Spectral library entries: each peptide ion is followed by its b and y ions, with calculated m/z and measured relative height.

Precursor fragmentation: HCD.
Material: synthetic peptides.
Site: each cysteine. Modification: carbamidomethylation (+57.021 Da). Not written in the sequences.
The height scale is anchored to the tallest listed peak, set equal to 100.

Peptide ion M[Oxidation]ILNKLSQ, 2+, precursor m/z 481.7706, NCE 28
147.076	52	y1
234.108	47	y2
261.127	44	b2
347.193	5	y3
351.711	3	y6++
374.211	28	b3
408.736	2	b7++
475.287	18	y4
488.254	5	b4
589.330	54	y5
616.349	6	b5
702.414	100	y6
729.433	13	b6
815.499	9	y7
816.465	12	b7

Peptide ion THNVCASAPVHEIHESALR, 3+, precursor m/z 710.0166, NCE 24
175.119	2	y1
239.114	65	b2
288.203	1	y2
353.157	13	b3
356.690	2	y6++
446.272	3	y4
452.225	18	b4
546.283	11	y9++
575.315	4	y5
587.775	5	b11++
612.256	3	b5
644.344	11	y11++
652.296	12	b12++
679.862	5	y12++
683.293	3	b6
708.838	6	b13++
712.374	15	y6
723.378	11	y13++
758.897	13	y14++
777.368	2	b14++
825.458	7	y7
838.912	47	y15++
841.362	4	b8
841.889	3	b15++
888.446	26	y16++
945.468	100	y17++
954.500	9	y8
1037.483	4	b10
1091.559	5	y9
1287.680	3	y11

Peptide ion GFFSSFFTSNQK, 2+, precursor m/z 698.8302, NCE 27
147.113	17	y1
205.097	39	b2
352.166	38	b3
389.214	17	y3
439.198	16	b4
476.246	30	y4
577.294	53	y5
596.785	12	y10++
724.362	80	y6
871.431	67	y7
958.463	72	y8
1045.495	100	y9
1192.563	35	y10

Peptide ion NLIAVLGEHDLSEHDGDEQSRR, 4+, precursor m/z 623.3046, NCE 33
175.119	29	y1
228.134	56	b2
338.180	24	y5++
341.218	28	b3
412.255	3	b4
424.204	58	y7++
481.718	4	y8++
546.311	4	y4
550.247	12	y9++
560.916	31	y14+++
622.937	48	y16+++
658.285	18	y11++
660.632	77	y17+++
675.353	14	y5
693.654	26	y18+++
714.827	40	y12++
717.333	50	y19+++
755.028	22	y20+++
772.340	45	y13++
840.870	45	y14++
847.402	17	y7
905.391	14	y15++
933.902	100	y16++
990.444	70	y17++
1039.978	17	y18++
1075.496	4	y19++

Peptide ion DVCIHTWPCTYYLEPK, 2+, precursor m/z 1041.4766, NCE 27
244.166	94	y2
375.133	34	b3
625.276	42	b5
726.324	44	b6
797.872	47	y12++
912.403	44	b7
934.429	39	y14++
983.963	18	y15++
1170.550	100	y9
1356.629	50	y10
1457.677	22	y11

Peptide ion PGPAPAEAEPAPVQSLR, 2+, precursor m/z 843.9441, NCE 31
155.081	28	b2
175.119	10	y1
252.134	34	b3
288.203	2	y2
323.171	80	b4
375.235	4	y3
420.224	7	b5
491.261	8	b6
503.294	4	y4
620.304	9	b7
682.862	31	y13++
691.341	7	b8
699.415	15	y6
718.381	4	y14++
766.907	13	y15++
770.452	4	y7
795.418	8	y16++
820.384	13	b9
867.505	90	y8
988.473	4	b11
996.547	21	y9
1067.584	28	y10
1196.627	12	y11
1267.664	11	y12
1312.653	1	b14
1364.717	100	y13
1435.754	9	y14
1532.807	1	y15
1589.828	2	y16

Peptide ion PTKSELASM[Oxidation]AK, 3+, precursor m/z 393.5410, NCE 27
147.113	21	y1
199.108	13	b2
218.150	12	y2
262.131	12	y5++
327.203	10	b3
328.684	21	b6++
452.217	66	y4
490.758	19	y9++
523.254	100	y5
541.282	43	y10++
543.277	18	b5
636.339	15	y6
852.413	30	y8